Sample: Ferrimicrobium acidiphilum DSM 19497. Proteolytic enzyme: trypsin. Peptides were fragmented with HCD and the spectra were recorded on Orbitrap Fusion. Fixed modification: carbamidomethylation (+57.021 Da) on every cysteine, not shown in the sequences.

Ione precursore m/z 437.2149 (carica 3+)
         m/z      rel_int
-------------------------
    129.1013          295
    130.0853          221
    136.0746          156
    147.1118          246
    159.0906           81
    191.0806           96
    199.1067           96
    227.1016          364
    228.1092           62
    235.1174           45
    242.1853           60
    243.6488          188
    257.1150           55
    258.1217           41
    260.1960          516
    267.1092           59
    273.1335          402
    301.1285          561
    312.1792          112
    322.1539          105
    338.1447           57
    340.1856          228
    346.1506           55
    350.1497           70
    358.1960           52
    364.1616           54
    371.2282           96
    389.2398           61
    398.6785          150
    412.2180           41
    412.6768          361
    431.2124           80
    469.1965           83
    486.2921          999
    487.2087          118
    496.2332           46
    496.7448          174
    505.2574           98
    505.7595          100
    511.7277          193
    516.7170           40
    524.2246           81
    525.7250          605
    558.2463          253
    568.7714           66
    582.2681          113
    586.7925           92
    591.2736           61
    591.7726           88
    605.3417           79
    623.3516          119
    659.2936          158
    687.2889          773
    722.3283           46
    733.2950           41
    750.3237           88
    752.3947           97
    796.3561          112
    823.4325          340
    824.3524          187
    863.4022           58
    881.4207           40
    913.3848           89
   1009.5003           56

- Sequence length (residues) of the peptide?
  10 amino acid residues.

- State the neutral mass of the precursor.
  1308.623 Da, which is the difference m/z − 1.00728 multiplied by 3.

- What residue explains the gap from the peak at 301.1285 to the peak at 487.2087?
  The interval measures 186.0802 and matches tryptophan (W), residue mass 186.0793.

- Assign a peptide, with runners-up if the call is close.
  HYWAEHPELK
Assignment confidence: 99%

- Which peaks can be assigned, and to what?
  147.1118 y1; 260.1960 y2; 389.2398 y3; 486.2921 y4; 243.6488 y4++; 623.3516 y5; 312.1792 y5++; 752.3947 y6; 823.4325 y7; 412.2180 y7++; 1009.5003 y8; 505.2574 y8++; 586.7925 y9++; 301.1285 b2; 487.2087 b3; 558.2463 b4; 687.2889 b5; 824.3524 b6; 412.6768 b6++; 525.7250 b8++; 582.2681 b9++; 129.1013 y1-H2O; 130.0853 y1-NH3; 242.1853 y2-H2O; 371.2282 y3-H2O; 605.3417 y5-H2O; 496.7448 y8-NH3++; 469.1965 b3-H2O; 516.7170 b8-H2O++; 273.1335 a2; 659.2936 a5; 796.3561 a6; 431.2124 p-H2O+++; 199.1067 internal-PE-CO; 227.1016 internal-PE; 235.1174 internal-HP; 258.1217 internal-WA; 267.1092 internal-EH; 322.1539 internal-YW-CO; 338.1447 internal-AEH; 340.1856 internal-PEL; 346.1506 internal-EHP-H2O; 350.1497 internal-YW; 364.1616 internal-EHP; 524.2246 internal-WAEH; 136.0746 Imm-Y; 159.0906 Imm-W; 505.7595 y8++ iso1

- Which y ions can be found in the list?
  y1, y2, y3, y4, y5, y6, y7, y8 and y9.

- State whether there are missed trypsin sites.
  None present.

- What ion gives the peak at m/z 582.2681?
  m/z 582.2681 is assigned as b9++, that is, the first 9 residues (HYWAEHPEL), charge 2+.